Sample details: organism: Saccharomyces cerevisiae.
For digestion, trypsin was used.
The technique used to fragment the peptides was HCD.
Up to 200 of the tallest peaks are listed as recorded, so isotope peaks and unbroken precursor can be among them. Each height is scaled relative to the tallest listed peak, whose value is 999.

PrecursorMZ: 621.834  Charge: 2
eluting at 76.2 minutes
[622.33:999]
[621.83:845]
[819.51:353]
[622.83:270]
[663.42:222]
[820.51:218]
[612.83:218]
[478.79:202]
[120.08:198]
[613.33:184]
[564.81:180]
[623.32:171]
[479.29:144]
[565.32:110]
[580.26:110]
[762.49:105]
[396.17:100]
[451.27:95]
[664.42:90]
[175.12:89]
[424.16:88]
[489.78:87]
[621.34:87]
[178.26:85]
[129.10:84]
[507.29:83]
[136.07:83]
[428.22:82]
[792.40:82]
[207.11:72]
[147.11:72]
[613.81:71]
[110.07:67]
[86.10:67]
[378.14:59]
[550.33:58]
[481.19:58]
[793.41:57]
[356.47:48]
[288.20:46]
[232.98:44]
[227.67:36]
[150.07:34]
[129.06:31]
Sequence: GGN(deam)GHGVIVYLR 98%
Modifications: deamidation on N3; Chemical formula: C55H87N17O16; Explained intensity: 77%; Backbone bonds with an ion: 10 of 11; Order taken from the database: none
Peak labels: Imm-L/I = 86.10, Imm-H = 110.07, Imm-Y = 136.07, y1 = 175.12, y2 = 288.20, b5 = 424.16, y3 = 451.27, y8^2 = 478.79, y8^2+i = 479.29, b6 = 481.19, y9^2 = 507.29, y4 = 550.33, y10^2 = 564.81, y10^2+i = 565.32, precursor-H2O^2 = 612.83, precursor-H2O^2+i = 613.33, precursor^2 = 621.83, precursor^2+i = 622.33, precursor^2+2i = 622.83, y5 = 663.42, y5+i = 664.42, y6 = 762.49, b9 = 792.40, b9+i = 793.41, y7 = 819.51, y7+i = 820.51